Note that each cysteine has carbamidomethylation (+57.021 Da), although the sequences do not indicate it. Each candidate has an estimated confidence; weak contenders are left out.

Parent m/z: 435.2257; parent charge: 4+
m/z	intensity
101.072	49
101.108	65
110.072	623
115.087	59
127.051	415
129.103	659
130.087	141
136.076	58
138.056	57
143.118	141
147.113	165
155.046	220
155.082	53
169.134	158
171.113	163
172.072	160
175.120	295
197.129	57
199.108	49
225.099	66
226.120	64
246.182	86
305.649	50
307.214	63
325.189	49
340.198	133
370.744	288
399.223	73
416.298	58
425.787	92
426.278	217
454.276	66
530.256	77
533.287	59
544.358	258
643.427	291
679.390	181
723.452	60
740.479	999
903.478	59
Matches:
1. GNPTGASHLSHPQAHVK 0.90
Molecular formula: C74H116N26O23 | Bonds covered: 6 of 16 | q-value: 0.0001 | Source protein: C2H2 transcription factor RfeC (NCU05285, Q7S912) | Protein positions: 288-304 | Species: Neurospora crassa | Order not shown by the fragments: G1-N2, P3-L9, S10-H11, P12-Q13, A14-H15
Fragment ions:
101.072	49	Imm-Q
101.108	65	Imm-K
110.072	623	Imm-H
115.087	59	unassigned
127.051	415	unassigned
129.103	659	y1-H2O
130.087	141	y1-NH3
136.076	58	unassigned
138.056	57	unassigned
143.118	141	unassigned
147.113	165	y1
155.046	220	b2-NH3
155.082	53	unassigned
169.134	158	unassigned
171.113	163	unassigned
172.072	160	b2
175.120	295	unassigned
197.129	57	unassigned
199.108	49	unassigned
225.099	66	unassigned
226.120	64	unassigned
246.182	86	y2
305.649	50	unassigned
307.214	63	unassigned
325.189	49	unassigned
340.198	133	y6(2+)
370.744	288	unassigned
399.223	73	unassigned
416.298	58	unassigned
425.787	92	unassigned
426.278	217	unassigned
454.276	66	y4
530.256	77	b11(2+)
533.287	59	internal-PQAHV
544.358	258	unassigned
643.427	291	unassigned
679.390	181	y6
723.452	60	unassigned
740.479	999	unassigned
903.478	59	y8

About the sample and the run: The sample material stems from Neurospora crassa. Sample conditions: strain: FGSC 2489; genotype: wild type; medium: Vogel's salts, pre-grown on 2% sucrose; treatment: D-xylose; dose: 2 mM; time: 2 minute. Proteins were proteolysed with trypsin. The experiment used Q Exactive as its mass spectrometer.